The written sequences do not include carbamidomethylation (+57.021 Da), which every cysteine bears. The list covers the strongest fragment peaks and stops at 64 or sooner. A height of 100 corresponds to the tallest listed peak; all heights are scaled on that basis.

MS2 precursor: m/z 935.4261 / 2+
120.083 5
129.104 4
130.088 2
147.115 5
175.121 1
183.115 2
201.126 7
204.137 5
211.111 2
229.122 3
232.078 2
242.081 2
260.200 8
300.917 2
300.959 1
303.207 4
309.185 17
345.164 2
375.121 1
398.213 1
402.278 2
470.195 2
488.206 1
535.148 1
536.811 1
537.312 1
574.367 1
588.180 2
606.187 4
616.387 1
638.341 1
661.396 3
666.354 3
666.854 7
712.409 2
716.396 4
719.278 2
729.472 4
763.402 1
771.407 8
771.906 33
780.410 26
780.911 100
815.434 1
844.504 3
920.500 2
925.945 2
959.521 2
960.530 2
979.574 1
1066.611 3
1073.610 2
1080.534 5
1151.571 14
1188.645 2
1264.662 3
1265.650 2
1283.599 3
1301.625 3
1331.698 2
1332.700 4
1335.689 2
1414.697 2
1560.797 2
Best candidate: GSDDCAIACCVSATVVGK
Assignment confidence: firm
Mods: only the fixed ones | Elemental formula: C73H124N22O29S3 | Precursor mass error: +16.6 ppm | Share of listed intensity explained: 19% | Termini: one end was not made by the enzyme | Order not shown by the fragments: G1-D4, C10-V11, A13-T14
Ions assigned:
120.083 5 unassigned
129.104 4 y1-H2O
130.088 2 y1-NH3
147.115 5 y1
175.121 1 unassigned
183.115 2 unassigned
201.126 7 unassigned
204.137 5 y2
211.111 2 unassigned
229.122 3 unassigned
232.078 2 unassigned
242.081 2 b3-H2O
260.200 8 unassigned
300.917 2 unassigned
300.959 1 unassigned
303.207 4 y3
309.185 17 unassigned
345.164 2 unassigned
375.121 1 b4
398.213 1 unassigned
402.278 2 y4
470.195 2 unassigned
488.206 1 unassigned
535.148 1 b5
536.811 1 unassigned
537.312 1 unassigned
574.367 1 y6
588.180 2 b6-H2O
606.187 4 b6
616.387 1 unassigned
638.341 1 unassigned
661.396 3 y7
666.354 3 unassigned
666.854 7 unassigned
712.409 2 unassigned
716.396 4 unassigned
719.278 2 b7
729.472 4 unassigned
763.402 1 unassigned
771.407 8 unassigned
771.906 33 unassigned
780.410 26 unassigned
780.911 100 unassigned
815.434 1 unassigned
844.504 3 unassigned
920.500 2 y9
925.945 2 unassigned
959.521 2 unassigned
960.530 2 unassigned
979.574 1 unassigned
1066.611 3 unassigned
1073.610 2 unassigned
1080.534 5 y10
1151.571 14 y11
1188.645 2 unassigned
1264.662 3 y12
1265.650 2 unassigned
1283.599 3 unassigned
1301.625 3 unassigned
1331.698 2 unassigned
1332.700 4 unassigned
1335.689 2 y13
1414.697 2 unassigned
1560.797 2 unassigned

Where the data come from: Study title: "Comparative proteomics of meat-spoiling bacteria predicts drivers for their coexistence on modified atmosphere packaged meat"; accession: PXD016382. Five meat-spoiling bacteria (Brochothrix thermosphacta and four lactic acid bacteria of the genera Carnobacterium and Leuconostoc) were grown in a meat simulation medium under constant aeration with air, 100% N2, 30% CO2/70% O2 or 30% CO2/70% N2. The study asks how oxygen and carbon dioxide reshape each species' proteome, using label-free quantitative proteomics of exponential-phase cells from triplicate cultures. Conditions of this sample: material: bacterial cells; medium: meat simulation medium; time: exponential growth phase. Digestion protease: trypsin. Precursors were fragmented using HCD; instrument: Q Exactive HF-X.